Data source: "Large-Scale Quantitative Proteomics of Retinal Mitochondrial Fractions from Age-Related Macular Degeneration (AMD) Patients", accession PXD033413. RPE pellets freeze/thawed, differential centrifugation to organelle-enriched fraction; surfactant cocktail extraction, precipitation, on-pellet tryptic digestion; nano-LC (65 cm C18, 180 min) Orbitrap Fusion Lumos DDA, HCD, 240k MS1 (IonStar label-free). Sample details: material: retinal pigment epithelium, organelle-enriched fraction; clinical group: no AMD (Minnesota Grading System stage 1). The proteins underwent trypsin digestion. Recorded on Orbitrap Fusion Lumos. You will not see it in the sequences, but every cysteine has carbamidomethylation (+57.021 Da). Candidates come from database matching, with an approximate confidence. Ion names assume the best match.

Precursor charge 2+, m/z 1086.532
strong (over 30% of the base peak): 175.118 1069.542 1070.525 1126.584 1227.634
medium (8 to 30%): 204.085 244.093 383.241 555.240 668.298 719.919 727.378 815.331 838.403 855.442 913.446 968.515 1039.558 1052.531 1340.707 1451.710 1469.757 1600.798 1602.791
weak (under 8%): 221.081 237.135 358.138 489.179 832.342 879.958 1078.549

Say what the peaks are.
mz,ion
237.135,internal HV
244.093,internal NE
358.138,internal NEN
383.241,y3
489.179,internal NENM
555.240,b5-17
727.378,y6
815.331,b7-17
832.342,b7
838.403,y7-17
913.446,y16-18^2
968.515,y8
1039.558,y9
1126.584,y10
1227.634,y11
1340.707,y12
1469.757,y13
1600.798,y14

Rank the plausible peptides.
  LTNENMEITSALQSEQHVK (almost certain)